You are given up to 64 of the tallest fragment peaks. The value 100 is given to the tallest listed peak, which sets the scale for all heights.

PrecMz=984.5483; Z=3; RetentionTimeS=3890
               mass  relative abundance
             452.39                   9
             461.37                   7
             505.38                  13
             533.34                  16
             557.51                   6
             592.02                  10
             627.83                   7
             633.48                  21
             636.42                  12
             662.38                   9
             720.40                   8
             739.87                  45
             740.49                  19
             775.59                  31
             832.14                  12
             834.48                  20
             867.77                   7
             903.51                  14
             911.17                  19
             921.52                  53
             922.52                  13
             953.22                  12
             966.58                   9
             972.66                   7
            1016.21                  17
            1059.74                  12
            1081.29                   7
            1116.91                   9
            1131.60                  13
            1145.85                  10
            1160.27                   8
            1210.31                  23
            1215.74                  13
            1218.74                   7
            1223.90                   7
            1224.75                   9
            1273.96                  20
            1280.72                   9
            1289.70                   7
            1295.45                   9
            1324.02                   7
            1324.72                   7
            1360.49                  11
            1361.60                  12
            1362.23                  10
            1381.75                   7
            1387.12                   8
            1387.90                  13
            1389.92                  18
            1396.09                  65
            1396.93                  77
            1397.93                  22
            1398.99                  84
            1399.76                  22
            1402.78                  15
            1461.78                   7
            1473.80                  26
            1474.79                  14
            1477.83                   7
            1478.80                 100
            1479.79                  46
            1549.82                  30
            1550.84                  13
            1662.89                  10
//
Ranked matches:
1. [+304.2071]-TVQSNSPISALAPTGK[+304.2071]EEGLSTR | 99%
Calculated mass: 2950.6221 Da
Error: +0.3 ppm
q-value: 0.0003
Annotation: 461.37 -> b6^2; 505.38 -> b2; 533.34 -> y5; 633.48 -> b3; 662.38 -> y6; 720.40 -> b4; 739.87 -> y11^2; 775.59 -> y12^2; 832.14 -> y13^2; 834.48 -> b5; 867.77 -> y14^2; 903.51 -> b6-18; 911.17 -> y15^2; 921.52 -> b6; 922.52 -> b6+i; 1016.21 -> y17^2; 1059.74 -> y18^2; 1081.29 -> b16^2; 1116.91 -> y19^2; 1131.60 -> b8; 1145.85 -> b17^2; 1160.27 -> y20^2; 1210.31 -> b18^2; 1218.74 -> b9; 1273.96 -> y22^2; 1280.72 -> y9; 1289.70 -> b10; 1295.45 -> b20^2; 1381.75 -> y10; 1402.78 -> b11; 1461.78 -> y11-17; 1473.80 -> b12; 1474.79 -> b12+i; 1478.80 -> y11; 1479.79 -> y11+i; 1549.82 -> y12; 1550.84 -> y12+i; 1662.89 -> y13

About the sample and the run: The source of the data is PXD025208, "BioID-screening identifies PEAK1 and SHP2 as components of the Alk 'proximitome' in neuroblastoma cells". Origin (species): Homo sapiens. The sample: strain: neuroblastoma cell line expressing inducible ALK-BirA*; material: cells; extract: streptavidin pull-down of biotinylated proteins. Protein digestion was performed with trypsin. Spectra from Orbitrap Fusion Lumos, fragmentation method CID. Fragment m/z values are accurate only to about 0.5.